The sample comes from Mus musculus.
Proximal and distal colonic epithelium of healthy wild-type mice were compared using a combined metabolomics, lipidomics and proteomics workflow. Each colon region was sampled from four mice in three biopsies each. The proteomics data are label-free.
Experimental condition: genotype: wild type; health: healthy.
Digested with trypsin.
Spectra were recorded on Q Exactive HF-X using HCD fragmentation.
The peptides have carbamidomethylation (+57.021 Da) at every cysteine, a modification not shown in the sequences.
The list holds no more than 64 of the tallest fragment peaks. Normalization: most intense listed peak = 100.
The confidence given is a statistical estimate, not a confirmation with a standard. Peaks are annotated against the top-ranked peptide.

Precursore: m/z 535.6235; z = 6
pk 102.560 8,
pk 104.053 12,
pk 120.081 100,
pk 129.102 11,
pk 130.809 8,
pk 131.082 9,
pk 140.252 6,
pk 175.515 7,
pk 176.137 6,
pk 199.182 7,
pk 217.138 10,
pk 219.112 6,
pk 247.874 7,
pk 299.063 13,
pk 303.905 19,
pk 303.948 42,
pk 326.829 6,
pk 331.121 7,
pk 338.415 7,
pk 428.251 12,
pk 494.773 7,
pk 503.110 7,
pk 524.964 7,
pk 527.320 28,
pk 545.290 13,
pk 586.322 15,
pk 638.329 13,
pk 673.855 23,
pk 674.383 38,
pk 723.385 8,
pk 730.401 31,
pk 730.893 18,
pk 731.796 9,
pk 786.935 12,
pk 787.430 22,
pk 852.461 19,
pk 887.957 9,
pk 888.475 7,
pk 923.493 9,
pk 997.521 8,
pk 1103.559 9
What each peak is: 586.32 [y(5)+] | 723.39 [y(6)+ +H] | 545.29 [y(9)++ +THK] | 638.33 [y(10)++ +W] | 673.86 [y(11)++ +A] | 730.40 [y(12)++ +L] | 786.94 [y(13)++ +L] | 524.96 [y(13)+++] | 852.46 [y(14)++ +M] | 887.96 [y(15)++ +A] | 923.49 [y(16)++ +A] | 428.25 [b(4)+] | 527.32 [b(5)+ +V] | 674.38 [b(6)+ +F] | 494.77 [b(10)++] | 1103.56 [b(11)+ +D] | 129.10 [y(1)-H2O+] | 219.11 [int FA] | 104.05 [imm. M] | 120.08 [imm. F]
Putative IDs:
1) KVEAVFVGTGDLFAAMLLAWTHKHPDNLK (prob. 99%)
Intensity explained: 62% | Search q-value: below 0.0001 | Observed mass: 3207.697 Da